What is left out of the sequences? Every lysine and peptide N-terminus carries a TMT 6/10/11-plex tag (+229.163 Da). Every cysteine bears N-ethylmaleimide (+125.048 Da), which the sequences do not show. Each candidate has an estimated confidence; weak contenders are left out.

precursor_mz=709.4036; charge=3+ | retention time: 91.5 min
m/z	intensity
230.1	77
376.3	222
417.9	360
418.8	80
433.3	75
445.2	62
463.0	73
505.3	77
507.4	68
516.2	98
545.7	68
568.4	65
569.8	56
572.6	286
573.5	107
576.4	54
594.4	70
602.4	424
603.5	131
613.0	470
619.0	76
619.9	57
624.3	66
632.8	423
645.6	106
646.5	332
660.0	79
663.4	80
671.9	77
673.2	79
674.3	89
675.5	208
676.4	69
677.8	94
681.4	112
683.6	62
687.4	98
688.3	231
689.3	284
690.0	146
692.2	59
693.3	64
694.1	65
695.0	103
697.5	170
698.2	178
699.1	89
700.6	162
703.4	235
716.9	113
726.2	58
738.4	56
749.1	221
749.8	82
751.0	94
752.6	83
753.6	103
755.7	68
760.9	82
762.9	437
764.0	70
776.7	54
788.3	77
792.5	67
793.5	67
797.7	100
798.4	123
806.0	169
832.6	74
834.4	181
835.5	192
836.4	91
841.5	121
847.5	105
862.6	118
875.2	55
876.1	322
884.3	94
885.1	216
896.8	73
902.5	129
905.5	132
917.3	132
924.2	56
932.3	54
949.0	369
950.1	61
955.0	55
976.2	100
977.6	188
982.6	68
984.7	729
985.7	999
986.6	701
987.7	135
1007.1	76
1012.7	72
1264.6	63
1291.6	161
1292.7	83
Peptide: none found
Observed mass: 2125.189 Da

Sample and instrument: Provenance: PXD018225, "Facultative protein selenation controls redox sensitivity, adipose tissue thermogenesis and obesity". Organism of origin: Mus musculus. The proteins were cleaved with trypsin. Fragmentation by CID; spectra measured on LTQ Orbitrap Velos. MS2 resolution: low (0.5 m/z tolerance).